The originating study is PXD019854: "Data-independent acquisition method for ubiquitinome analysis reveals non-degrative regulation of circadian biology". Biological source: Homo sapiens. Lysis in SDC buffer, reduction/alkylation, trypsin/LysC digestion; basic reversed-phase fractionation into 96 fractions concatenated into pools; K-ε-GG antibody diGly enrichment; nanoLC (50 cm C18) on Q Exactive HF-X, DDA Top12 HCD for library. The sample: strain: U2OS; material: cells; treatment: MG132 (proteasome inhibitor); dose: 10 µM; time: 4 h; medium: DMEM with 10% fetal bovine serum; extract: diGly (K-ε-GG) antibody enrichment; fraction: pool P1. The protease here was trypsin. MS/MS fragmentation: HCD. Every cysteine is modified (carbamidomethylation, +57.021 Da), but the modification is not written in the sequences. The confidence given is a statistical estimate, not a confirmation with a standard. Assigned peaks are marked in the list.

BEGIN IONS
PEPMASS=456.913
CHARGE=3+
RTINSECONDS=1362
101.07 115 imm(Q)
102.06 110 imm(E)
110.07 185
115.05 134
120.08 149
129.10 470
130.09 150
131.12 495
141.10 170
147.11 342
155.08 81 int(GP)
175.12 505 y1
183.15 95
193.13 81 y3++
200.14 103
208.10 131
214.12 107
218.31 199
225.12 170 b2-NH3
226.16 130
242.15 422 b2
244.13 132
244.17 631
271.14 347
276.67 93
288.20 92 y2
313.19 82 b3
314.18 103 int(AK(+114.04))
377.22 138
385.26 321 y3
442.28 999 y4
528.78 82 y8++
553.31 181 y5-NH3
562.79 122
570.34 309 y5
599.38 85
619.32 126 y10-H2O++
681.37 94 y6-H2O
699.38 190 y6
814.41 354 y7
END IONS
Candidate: LQAK(+114.04)DEQGPIR (confidence 99%)
Formula: C57H97N19O20 | Monoisotopic mass: 1367.7157 Da | Matched intensity: 50% | Backbone bonds with an ion: 9 of 10 | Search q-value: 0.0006 | Measured neutral mass: 1367.717 Da